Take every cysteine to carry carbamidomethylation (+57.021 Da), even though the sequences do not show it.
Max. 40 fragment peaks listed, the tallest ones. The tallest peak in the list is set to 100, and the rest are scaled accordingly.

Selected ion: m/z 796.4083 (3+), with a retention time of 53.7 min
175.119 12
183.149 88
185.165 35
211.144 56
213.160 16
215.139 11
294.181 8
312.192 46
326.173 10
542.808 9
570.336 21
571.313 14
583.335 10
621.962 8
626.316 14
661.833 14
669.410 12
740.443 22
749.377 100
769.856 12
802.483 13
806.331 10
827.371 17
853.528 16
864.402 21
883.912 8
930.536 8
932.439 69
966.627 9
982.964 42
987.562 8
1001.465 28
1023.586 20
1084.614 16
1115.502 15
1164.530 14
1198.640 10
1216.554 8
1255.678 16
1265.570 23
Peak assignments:
y1	175.12
y6	749.38
y7	864.40
y8	1001.47
y9	1164.53
y10	1265.57
y13^2+	769.86
y14^2+	827.37
y15^2+	883.91
y16^2+	932.44
y17^2+	982.96
b2	213.16
a2	185.17
internal-PI-28	183.15
internal-PI	211.14
internal-IT	215.14
internal-PIT-18	294.18
internal-PIT	312.19
internal-PID	326.17
Plausible peptides: {"LVPITPIDSSVTYHDPCFLGR": 0.99}
Chemical formula: C108H167N27O32S | Error: +1.7 ppm | Intensity explained: 69% | Backbone bonds with an ion: 12 of 20 | From protein: 4Fe-4S ferredoxin-type domain-containing protein (FRAAL6636, Q0RBC7) | Residues: 592-612 | Species: Frankia alni | Neutral mass: 2386.203 Da | Residues the ladder does not order: L1-V2, P3-I4, S9-V11, P16-G20

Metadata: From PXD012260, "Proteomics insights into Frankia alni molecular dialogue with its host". Species: Frankia alni ACN14a. Conditions of this sample: strain: ACN14a. Protein digestion was performed with trypsin. For these measurements the instrument was Q Exactive.